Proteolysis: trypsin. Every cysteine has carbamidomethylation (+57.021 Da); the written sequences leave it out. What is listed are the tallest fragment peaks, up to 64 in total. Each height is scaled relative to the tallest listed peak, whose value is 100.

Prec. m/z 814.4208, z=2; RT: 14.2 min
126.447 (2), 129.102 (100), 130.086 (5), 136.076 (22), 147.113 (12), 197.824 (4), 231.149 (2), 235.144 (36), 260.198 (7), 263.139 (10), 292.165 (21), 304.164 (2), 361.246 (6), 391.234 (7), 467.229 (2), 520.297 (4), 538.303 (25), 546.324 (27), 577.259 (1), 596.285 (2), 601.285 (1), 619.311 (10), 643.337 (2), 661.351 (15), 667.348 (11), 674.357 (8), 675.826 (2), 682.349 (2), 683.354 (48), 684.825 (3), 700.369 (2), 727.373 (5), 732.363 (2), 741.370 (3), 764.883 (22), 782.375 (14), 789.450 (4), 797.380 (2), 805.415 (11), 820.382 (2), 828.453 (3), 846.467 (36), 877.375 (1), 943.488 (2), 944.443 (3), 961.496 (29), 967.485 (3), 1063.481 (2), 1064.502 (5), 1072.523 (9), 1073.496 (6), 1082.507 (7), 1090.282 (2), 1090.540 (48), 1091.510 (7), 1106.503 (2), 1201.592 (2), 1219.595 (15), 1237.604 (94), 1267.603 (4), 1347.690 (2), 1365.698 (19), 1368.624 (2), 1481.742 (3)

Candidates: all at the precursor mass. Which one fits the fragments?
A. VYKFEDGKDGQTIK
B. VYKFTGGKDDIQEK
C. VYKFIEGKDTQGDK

Answer: A
Matching the b and y ions to the spectrum gives 26 for A, 12 for B and 12 for C.

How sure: 0.99
Labelled peaks: {"y1": 147.113, "y2": 260.198, "y3": 361.246, "y5": 546.324, "y6": 661.351, "y7": 789.450, "y8": 846.467, "y9": 961.496, "y10": 1090.540, "y11": 1237.604, "y11++": 619.311, "y12": 1365.698, "y12++": 683.354, "y13++": 764.883, "b2": 263.139, "b3": 391.234, "b4": 538.303, "b5": 667.348, "b6": 782.375, "b8": 967.485, "b9": 1082.507, "b11": 1267.603, "b12": 1368.624, "b12++": 684.825, "b13": 1481.742, "b13++": 741.370, "y1-H2O": 129.102, "y1-NH3": 130.086, "y6-H2O": 643.337, "y8-H2O": 828.453, "y9-H2O": 943.488, "y10-H2O": 1072.523, "y10-NH3": 1073.496, "y11-H2O": 1219.595, "y12-H2O": 1347.690, "y12-H2O++": 674.357, "b4-H2O": 520.297, "b9-H2O": 1064.502, "b12-H2O++": 675.826, "b13-H2O++": 732.363, "a2": 235.144, "p-H2O++": 805.415, "internal YK": 292.165, "imm Y": 136.076}